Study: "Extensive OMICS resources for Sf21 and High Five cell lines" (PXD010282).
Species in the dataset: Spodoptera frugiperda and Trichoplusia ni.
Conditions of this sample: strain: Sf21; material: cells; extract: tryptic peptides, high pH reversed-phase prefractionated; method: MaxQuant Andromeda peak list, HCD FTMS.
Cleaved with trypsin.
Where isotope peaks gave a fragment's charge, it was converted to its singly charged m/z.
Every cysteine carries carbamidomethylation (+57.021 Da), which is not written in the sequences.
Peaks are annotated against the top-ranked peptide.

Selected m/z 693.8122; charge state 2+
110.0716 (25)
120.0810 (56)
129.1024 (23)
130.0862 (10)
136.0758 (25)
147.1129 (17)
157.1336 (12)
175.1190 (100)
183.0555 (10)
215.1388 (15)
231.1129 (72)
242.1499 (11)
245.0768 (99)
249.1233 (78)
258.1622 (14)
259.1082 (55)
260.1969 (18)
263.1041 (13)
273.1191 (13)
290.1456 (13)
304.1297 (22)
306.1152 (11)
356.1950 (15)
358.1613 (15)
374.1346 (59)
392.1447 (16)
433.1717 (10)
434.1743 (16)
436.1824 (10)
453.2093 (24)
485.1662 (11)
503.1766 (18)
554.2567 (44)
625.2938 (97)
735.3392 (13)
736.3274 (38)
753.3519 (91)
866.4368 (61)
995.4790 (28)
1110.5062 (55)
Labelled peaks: 175.1190: y1+ +R, 290.1456: y2+ +D, 453.2093: y3+ +Y, 554.2567: y4+ +T, 625.2938: y5+ +A, 753.3519: y6+ +Q, 866.4368: y7+ +L, 995.4790: y8+ +E, 1110.5062: y9+ +D, 392.1447: b3+ +EFD, 273.1191: y2-NH3+, 436.1824: y3-NH3+, 735.3392: y6-H2O+, 736.3274: y6-NH3+, 259.1082: b2-H2O+, 374.1346: b3-H2O+, 503.1766: b4-H2O+, 249.1233: a2+, 242.1499: int LQ, 245.0768: int DE, 263.1041: int FD, 358.1613: int DEL, 120.0810: Imm-F, 136.0758: Imm-Y
Candidates, best first:
1. EFDELQATYDR, probability 0.99
Formula: C60H87N15O23
Calculated monoisotopic mass: 1385.6099 Da
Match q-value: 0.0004
Measured neutral mass: 1385.610 Da
Residues the ladder does not order: E1-F2